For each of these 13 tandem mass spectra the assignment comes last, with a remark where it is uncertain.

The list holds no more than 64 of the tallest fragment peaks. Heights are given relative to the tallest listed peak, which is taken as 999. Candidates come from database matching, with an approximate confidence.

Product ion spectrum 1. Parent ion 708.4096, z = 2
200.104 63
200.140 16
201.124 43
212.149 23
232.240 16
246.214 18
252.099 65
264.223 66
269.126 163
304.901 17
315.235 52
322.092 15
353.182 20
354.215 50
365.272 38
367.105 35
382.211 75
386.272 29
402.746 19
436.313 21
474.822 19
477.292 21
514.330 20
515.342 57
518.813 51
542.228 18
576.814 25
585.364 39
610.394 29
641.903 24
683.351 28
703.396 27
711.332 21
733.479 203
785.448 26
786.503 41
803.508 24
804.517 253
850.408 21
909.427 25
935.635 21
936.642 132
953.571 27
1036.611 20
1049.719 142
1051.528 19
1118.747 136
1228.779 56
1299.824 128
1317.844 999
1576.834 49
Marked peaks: {"y2 +IK[+4.0251]": 264.22, "y3 +T": 365.27, "y4 +A": 436.31, "y7 +PSI": 733.48, "y8 +A": 804.52, "y9 +K[+4.0251]": 936.64, "y10 +L": 1049.72, "b2 +AQ": 200.10, "b3 +S[+79.9663]": 367.11, "b6 +LK[+4.0251]A": 683.35, "b10": 1051.53, "b11 2+ +T": 576.81, "y2-H2O": 246.21, "y8-H2O": 786.50, "y11-H3PO4": 1118.75, "b3-H3PO4": 269.13, "b4-H3PO4": 382.21, "b5-H3PO4": 514.33, "b6-H3PO4": 585.36, "b8-NH3": 850.41, "b10-H3PO4": 953.57, "b10-H3PO4 2+": 477.29, "int(SI)": 201.12}
Likeliest peptide: AQS[+79.9663]LK[+4.0251]APSIATIK[+4.0251], probability 99%
Matched intensity: 46%
Bond coverage: 8 of 12
Residues whose order the peaks leave open: A1-Q2, P7-I9, I12-K13

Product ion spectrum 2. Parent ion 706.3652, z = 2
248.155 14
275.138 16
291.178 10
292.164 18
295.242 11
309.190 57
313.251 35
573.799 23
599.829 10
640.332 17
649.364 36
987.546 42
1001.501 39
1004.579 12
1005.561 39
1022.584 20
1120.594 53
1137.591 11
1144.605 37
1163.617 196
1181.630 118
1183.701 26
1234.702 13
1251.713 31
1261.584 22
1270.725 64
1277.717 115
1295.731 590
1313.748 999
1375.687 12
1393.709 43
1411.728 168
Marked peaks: {"y2 +R[+6.0201]K[+4.0251]": 313.25, "y8": 1120.59, "b2 +ER[+6.0201]": 292.16, "b9": 1261.58, "y8-H3PO4": 1022.58, "b2-NH3": 275.14, "b8-H3PO4": 1001.50, "b9-H3PO4": 1163.62, "precursor": 1411.73}
Likeliest peptide: ER[+6.0201]S[+79.9663]HER[+6.0201]PDR[+6.0201]K[+4.0251], probability 85%
Matched intensity: 20%
Bond coverage: 3 of 9
Residues whose order the peaks leave open: E1-R2, S3-D8

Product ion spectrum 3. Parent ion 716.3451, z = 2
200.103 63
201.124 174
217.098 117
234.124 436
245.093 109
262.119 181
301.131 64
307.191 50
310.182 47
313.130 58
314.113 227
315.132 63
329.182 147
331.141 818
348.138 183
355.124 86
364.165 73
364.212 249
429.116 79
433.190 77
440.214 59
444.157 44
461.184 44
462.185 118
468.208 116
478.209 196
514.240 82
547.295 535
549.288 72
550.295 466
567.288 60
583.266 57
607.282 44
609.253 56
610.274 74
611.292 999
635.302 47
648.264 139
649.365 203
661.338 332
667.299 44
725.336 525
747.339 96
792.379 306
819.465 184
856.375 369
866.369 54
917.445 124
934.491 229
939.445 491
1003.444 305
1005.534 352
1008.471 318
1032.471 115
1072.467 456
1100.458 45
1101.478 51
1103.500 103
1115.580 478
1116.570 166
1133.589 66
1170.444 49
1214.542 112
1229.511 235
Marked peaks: {"y5": 648.26, "y6 +V": 747.34, "y8 +GL": 917.45, "y9 +D": 1032.47, "y10 +A": 1103.50, "b2 +SI": 201.12, "b3 +Q": 329.18, "y3-H3PO4": 307.19, "y4-H3PO4": 364.21, "y5-H3PO4": 550.30, "y6-H3PO4": 649.37, "y8-H3PO4": 819.47, "y9-H3PO4": 934.49, "y10-H3PO4": 1005.53, "y11-H3PO4": 1133.59, "y11-NH3": 1214.54, "y11-H2O 2+": 607.28, "int(WGS-H2O)": 313.13, "int(QAD)": 315.13, "int(WGS)": 331.14}
Likeliest peptide: SIQADGLVWGSS[+79.9663]K[+4.0251], probability 50%; else SIQADGLVWGS[+79.9663]SK[+4.0251], probability 50%
The doubt is over which residue is modified.

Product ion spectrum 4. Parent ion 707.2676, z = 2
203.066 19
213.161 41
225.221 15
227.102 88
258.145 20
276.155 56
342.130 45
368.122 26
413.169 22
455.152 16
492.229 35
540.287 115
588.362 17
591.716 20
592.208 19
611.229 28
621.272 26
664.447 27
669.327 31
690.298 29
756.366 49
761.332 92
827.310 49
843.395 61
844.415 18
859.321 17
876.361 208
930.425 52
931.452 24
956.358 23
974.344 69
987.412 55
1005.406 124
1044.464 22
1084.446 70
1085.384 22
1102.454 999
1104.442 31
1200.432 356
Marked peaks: {"y4": 540.29, "y5 +E": 669.33, "y6 +S": 756.37, "y7 +S": 843.40, "y8 +S": 930.43, "y10 +GG": 1044.46, "b2 +SD": 203.07}
Likeliest peptide: SDS[+79.9663]GGSSSEPFDR[+6.0201], probability 50%; else S[+79.9663]DSGGSSSEPFDR[+6.0201], probability 35%
The doubt is over which residue is modified.

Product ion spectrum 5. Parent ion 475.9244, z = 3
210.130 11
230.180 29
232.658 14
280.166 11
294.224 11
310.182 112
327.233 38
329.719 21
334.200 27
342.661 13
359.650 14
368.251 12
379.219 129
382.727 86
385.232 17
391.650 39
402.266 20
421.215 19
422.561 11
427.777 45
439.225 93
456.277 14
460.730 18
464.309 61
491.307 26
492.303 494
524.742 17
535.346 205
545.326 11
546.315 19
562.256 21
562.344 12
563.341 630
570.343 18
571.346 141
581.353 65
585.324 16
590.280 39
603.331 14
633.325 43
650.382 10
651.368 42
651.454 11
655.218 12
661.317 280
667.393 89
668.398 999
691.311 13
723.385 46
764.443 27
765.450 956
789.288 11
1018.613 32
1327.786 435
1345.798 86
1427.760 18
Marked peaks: {"y2 +ER[+6.0201]": 310.18, "y3 +E": 439.23, "y4 +K[+4.0251]": 571.35, "y5 +P": 668.40, "y6 +P": 765.45, "b4": 590.28, "b5 +A": 661.32, "y3-H2O": 421.22, "y5-H2O": 650.38, "y5-NH3": 651.37, "b3-H3PO4": 379.22, "b4-H3PO4": 492.30, "b5-H3PO4": 563.34, "b9-H3PO4": 1018.61, "a5": 633.33, "int(PK[+4.0251])": 230.18, "int(PPK[+4.0251])": 327.23, "int(PPK[+4.0251]E)": 456.28, "int(PPK[+4.0251]EE)": 585.32}
Likeliest peptide: R[+6.0201]FS[+79.9663]LAPPK[+4.0251]EER[+6.0201], probability 99%
Matched intensity: 72%
Bond coverage: 6 of 10
Residues whose order the peaks leave open: R1-L4, E10-R11

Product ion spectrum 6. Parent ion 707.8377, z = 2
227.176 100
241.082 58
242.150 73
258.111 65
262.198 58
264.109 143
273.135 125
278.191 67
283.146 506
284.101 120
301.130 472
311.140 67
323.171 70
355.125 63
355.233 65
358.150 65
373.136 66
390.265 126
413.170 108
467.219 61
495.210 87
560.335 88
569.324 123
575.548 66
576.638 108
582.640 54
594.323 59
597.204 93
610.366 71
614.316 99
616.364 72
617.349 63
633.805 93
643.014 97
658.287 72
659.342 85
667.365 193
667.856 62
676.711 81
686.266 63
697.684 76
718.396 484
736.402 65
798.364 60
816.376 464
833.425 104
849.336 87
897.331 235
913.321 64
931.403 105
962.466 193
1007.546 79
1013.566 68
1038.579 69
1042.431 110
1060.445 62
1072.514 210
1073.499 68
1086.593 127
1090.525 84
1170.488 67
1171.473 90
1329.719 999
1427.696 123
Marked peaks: {"y7": 816.38, "y8 +D": 931.40, "y9 +E": 1060.45, "b2 +IL": 227.18, "b3 +Q": 355.23, "y7-H3PO4": 718.40, "y7-H2O": 798.36, "y8-H3PO4": 833.43, "y9-H3PO4": 962.47, "y9-H2O": 1042.43, "y10-H3PO4": 1090.53, "y10-H2O": 1170.49, "y10-NH3": 1171.47, "int(QED-H2O)": 355.13, "int(QED)": 373.14}
Likeliest peptide: ILQEDPTNT[+79.9663]AAR[+6.0201], probability 75%; else ILQEDPT[+79.9663]NTAAR[+6.0201], probability 15%
The doubt is over which residue is modified.

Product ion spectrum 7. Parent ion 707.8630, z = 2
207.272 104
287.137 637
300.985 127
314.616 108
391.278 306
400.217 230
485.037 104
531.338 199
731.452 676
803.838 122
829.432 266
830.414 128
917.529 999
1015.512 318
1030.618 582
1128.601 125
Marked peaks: {"y3 +PLR[+6.0201]": 391.28, "y7": 829.43, "y8 +W": 1015.51, "y9 +I": 1128.60, "b3 +SAQ": 287.14, "y5-H3PO4": 531.34, "y7-H3PO4": 731.45, "y8-H3PO4": 917.53, "y9-H3PO4": 1030.62}
Likeliest peptide: SAQIWSLAS[+79.9663]PLR[+6.0201], probability 85%
Matched intensity: 82%
Bond coverage: 4 of 11
Residues whose order the peaks leave open: S1-Q3, S6-S9, P10-R12

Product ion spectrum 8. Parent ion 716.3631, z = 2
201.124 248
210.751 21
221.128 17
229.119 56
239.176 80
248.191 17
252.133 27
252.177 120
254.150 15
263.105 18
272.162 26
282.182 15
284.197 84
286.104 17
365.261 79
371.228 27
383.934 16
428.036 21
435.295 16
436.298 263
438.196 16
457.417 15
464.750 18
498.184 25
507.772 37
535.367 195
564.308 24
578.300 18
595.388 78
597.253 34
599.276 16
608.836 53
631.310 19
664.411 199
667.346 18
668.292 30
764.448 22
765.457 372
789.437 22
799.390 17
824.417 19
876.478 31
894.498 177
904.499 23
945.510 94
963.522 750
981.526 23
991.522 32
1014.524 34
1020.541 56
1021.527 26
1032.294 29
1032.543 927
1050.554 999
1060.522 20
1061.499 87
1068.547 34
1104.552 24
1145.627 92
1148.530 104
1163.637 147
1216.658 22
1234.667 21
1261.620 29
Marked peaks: {"y2 +AR[+6.0201]": 252.18, "y3 +L": 365.26, "y4 +A": 436.30, "y5 +V": 535.37, "y6 +E": 664.41, "y7 +T": 765.46, "y8 +E": 894.50, "y9 +S[+79.9663]": 1061.50, "y10 +S": 1148.53, "y11 +L": 1261.62, "y11 2+": 631.31, "b3 +VAL": 284.20, "b4 +S": 371.23, "y9-H3PO4": 963.52, "y10-H3PO4": 1050.55, "y11-H3PO4": 1163.64, "y12-H3PO4": 1234.67, "b8-H3PO4": 799.39, "int(LS)": 201.12, "int(EV)": 229.12, "int(ALS-H2O)": 254.15, "int(ALS)": 272.16}
Likeliest peptide: VALSS[+79.9663]ETEVALAR[+6.0201], probability 99%
Matched intensity: 65%
Bond coverage: 10 of 12
Residues whose order the peaks leave open: V1-A2, A12-R13

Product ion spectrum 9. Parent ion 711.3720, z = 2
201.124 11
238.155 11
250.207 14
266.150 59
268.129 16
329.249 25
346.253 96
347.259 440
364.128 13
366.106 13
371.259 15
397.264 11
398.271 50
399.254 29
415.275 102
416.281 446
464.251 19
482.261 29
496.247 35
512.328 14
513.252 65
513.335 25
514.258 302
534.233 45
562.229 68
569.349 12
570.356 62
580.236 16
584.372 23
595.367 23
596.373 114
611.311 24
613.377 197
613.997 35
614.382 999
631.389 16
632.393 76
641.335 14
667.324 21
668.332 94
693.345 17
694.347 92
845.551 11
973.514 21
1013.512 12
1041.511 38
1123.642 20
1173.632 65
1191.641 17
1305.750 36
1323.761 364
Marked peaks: {"y9 2+": 611.31, "b2 +SL": 201.12, "b5 +YDR[+6.0201]": 641.34, "y5-NH3": 667.32, "y7-H3PO4": 845.55, "y9-H3PO4": 1123.64, "b9-H3PO4": 1041.51, "b10-H3PO4": 1173.63}
Likeliest peptide: SLYDR[+6.0201]PAS[+79.9663]YK[+4.0251]K[+4.0251], probability 50%

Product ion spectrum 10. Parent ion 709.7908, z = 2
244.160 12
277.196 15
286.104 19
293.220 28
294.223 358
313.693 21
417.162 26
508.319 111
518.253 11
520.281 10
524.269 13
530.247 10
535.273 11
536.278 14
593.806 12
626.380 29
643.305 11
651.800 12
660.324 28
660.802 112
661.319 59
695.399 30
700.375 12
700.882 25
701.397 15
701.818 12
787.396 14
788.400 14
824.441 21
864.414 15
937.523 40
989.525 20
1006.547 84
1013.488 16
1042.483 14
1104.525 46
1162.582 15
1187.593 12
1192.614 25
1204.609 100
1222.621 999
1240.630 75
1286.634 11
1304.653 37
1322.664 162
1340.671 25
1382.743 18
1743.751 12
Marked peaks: {"y5": 626.38, "y5 2+": 313.69, "y8 2+ +LES[+79.9663]": 518.25, "y6-H3PO4": 695.40, "y7-H3PO4": 824.44, "y8-H3PO4": 937.52, "y9-H3PO4": 1104.53, "b3-H3PO4": 286.10, "precursor-H3PO4 2+": 660.80}
Likeliest peptide: SES[+79.9663]LES[+79.9663]PR[+6.0201]GER[+6.0201], probability 55%; else S[+79.9663]ESLES[+79.9663]PR[+6.0201]GER[+6.0201], probability 35%
The doubt is over which residue is modified.

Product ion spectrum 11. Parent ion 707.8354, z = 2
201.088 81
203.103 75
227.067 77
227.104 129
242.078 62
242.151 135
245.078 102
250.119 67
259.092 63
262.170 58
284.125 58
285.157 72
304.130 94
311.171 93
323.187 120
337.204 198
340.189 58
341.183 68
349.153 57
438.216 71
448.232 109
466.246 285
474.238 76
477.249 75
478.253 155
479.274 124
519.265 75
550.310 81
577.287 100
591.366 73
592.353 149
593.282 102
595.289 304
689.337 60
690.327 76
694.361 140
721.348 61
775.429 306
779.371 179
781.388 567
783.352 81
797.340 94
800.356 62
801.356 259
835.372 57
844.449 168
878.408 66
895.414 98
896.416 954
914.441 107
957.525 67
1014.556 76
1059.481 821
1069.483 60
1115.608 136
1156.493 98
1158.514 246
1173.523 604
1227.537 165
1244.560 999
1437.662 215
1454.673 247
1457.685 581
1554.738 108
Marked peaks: {"y3 +GEK[+4.0251]": 337.20, "y4 +E": 466.25, "y5 +E": 595.29, "y6 +V": 694.36, "y7 +S": 781.39, "y8 +D": 896.42, "y9 +Y": 1059.48, "y10 +N": 1173.52, "y11 +A": 1244.56, "b3 +AVA": 242.15, "y2-H2O": 262.17, "y4-H2O": 448.23, "y8-H2O": 878.41, "y10-NH3": 1156.49, "y11-NH3": 1227.54, "int(EE)": 259.09, "int(VAN)": 285.16, "int(ANY)": 349.15}
Likeliest peptide: AVANYDSVEEGEK[+4.0251], probability 99%
Matched intensity: 51%
Bond coverage: 9 of 12
Residues whose order the peaks leave open: A1-V2, G11-K13

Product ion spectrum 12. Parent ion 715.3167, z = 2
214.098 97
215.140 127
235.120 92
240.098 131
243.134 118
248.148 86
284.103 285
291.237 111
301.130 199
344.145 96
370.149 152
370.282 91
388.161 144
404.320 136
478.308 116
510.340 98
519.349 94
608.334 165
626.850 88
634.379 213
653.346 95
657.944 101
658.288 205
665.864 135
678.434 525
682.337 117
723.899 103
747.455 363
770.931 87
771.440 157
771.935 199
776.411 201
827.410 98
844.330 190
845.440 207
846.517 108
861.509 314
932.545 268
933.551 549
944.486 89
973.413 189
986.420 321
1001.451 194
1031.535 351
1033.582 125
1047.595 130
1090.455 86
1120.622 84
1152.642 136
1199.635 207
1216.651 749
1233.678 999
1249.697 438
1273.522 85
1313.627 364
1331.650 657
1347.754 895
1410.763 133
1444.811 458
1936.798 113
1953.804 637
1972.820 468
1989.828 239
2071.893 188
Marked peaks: {"y3 +GK[+4.0251]R[+6.0201]": 370.28, "y7": 776.41, "b2 +WN": 301.13, "b3 +S": 388.16, "y5-H3PO4": 510.34, "y7-H3PO4": 678.43, "y8-H3PO4": 845.44, "y10-H3PO4": 1031.54, "b2-NH3": 284.10, "b3-H2O": 370.15}
Likeliest peptide: WNSVS[+79.9663]PAS[+79.9663]AGK[+4.0251]R[+6.0201], probability 99%
Matched intensity: 15%
Bond coverage: 4 of 11
Residues whose order the peaks leave open: W1-N2, V4-S5, P6-A9, G10-R12

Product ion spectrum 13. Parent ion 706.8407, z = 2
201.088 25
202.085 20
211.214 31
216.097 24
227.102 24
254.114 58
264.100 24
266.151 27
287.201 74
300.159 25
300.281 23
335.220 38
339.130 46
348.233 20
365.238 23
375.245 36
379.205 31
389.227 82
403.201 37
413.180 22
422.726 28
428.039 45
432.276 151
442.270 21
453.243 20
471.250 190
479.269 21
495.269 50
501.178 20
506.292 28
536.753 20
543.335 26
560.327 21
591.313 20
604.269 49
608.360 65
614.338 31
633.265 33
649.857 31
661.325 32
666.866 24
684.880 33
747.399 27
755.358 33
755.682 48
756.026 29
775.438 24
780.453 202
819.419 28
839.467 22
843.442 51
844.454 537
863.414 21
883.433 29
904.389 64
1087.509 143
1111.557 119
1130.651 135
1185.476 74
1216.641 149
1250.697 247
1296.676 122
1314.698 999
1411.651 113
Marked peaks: {"y3 +PSK[+4.0251]": 335.22, "y4 +P": 432.28, "y7 +PM[+15.9949]A": 747.40, "y8 +P": 844.45, "y8 2+": 422.73, "y11 +PGK[+4.0251]": 1130.65, "y8-CH4SO": 780.45, "b4-H3PO4": 339.13, "b5-H3PO4": 471.25, "b9-H3PO4": 883.43, "int(APP)": 266.15, "int(PGK[+4.0251])": 287.20, "int(PPM[+15.9949]A)": 413.18}
Likeliest peptide: DS[+79.9663]PGK[+4.0251]PPM[+15.9949]APPSK[+4.0251], probability 99%
Matched intensity: 31%
Bond coverage: 5 of 12
Residues whose order the peaks leave open: D1-S2, P3-K5, P7-A9, P11-K13

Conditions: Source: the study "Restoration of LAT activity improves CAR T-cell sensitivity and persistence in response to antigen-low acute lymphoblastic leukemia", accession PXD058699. Derived from Homo sapiens. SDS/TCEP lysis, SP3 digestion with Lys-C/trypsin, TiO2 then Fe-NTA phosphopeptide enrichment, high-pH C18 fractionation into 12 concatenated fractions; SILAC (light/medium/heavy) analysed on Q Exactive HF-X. The protease here was trypsin. MS used: Q Exactive HF-X. Charge deconvolution was applied to those fragments whose charge was readable.